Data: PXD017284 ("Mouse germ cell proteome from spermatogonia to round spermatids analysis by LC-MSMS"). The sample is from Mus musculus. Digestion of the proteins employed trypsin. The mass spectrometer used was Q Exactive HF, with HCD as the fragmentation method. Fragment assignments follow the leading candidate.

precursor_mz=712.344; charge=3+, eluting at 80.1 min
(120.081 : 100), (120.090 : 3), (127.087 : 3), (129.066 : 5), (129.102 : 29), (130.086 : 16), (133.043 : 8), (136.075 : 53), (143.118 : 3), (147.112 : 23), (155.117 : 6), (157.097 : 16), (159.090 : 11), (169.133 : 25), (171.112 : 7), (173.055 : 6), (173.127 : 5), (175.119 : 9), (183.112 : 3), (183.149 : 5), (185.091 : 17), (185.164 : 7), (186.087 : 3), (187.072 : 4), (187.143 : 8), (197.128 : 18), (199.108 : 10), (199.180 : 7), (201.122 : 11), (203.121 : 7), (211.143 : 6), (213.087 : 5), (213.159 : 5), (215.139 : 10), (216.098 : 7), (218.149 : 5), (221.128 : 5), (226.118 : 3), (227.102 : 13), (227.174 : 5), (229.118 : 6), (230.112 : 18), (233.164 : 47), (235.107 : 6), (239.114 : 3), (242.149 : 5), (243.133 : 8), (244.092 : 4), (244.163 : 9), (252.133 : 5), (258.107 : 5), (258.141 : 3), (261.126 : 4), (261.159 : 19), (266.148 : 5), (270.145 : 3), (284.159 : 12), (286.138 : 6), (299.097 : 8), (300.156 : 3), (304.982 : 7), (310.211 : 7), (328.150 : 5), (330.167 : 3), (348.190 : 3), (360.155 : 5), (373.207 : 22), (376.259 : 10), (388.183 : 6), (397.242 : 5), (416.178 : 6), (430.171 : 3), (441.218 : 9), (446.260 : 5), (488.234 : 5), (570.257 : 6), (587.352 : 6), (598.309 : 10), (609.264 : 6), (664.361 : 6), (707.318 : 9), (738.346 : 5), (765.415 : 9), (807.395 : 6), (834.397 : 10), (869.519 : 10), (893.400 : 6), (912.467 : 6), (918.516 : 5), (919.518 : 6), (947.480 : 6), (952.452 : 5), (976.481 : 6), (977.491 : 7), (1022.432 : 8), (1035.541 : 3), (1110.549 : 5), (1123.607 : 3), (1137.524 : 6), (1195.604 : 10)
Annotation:
- y1 +K, 147.112
- y2 +A, 218.149
- y4 +DL, 446.260
- y6 +FA, 664.361
- y7 +T, 765.415
- y8 +F, 912.467
- b2 +N(deam)G, 173.055
- b5 +SGV, 416.178
- y1-H2O, 129.102
- y1-NH3, 130.086
- y2-NH3, 201.122
- b4-H2O, 299.097
- a5, 388.183
- internal ADL, 300.156
- F immonium, 120.081
Top hit: N(deam)GSGVVFGQTSSTFTFADLAK
Probability correct: 0.90
Lower-ranked matches: none in contention
Modified residues: deamidation on N1; Elemental formula: C95H143N23O33; Bond coverage: 8 of 20; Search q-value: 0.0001; Neutral mass: 2134.010 Da